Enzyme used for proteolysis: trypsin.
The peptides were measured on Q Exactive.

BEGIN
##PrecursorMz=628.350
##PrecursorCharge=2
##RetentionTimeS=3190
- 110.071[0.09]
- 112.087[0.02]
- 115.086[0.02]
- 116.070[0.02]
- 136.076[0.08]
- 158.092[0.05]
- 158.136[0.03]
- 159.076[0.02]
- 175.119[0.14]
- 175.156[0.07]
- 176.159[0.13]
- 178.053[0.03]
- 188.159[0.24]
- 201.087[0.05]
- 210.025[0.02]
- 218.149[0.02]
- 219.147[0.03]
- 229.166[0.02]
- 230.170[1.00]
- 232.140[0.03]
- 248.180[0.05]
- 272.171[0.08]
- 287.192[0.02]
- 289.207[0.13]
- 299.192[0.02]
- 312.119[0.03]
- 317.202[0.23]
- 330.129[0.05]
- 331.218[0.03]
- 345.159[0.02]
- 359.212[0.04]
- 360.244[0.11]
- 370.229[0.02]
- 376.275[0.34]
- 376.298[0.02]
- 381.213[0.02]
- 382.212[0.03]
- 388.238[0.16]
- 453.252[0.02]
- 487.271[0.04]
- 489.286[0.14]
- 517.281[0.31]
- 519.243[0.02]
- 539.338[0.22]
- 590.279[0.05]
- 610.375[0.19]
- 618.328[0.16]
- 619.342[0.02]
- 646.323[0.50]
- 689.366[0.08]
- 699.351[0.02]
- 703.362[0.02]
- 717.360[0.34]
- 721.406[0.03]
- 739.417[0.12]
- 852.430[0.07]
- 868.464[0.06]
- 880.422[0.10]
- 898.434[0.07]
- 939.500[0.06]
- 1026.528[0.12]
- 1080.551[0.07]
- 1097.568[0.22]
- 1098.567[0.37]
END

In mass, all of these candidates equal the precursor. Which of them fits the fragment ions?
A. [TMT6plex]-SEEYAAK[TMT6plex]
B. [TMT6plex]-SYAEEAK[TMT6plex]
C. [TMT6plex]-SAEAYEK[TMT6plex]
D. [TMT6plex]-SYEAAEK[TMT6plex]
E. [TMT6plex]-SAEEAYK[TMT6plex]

Candidate E. Totals of matched b and y ions: 4 for A, 4 for B, 8 for C, 4 for D and 12 for E.

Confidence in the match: 99%
Fragment assignments: 136.076 Imm-Y; 201.087 internal AE; 230.170 whole tag; 289.207 a1; 312.119 internal AEE-H2O; 317.202 b1; 330.129 internal AEE; 360.244 a2; 370.229 b2-H2O; 376.275 y1; 388.238 b2; 489.286 a3; 517.281 b3; 539.338 y2; 610.375 y3; 618.328 a4; 619.342 p-H2O 2+; 646.323 b4; 689.366 a5; 699.351 b5-H2O; 717.360 b5; 721.406 y4-H2O; 739.417 y4; 852.430 a6; 868.464 y5; 880.422 b6; 939.500 y6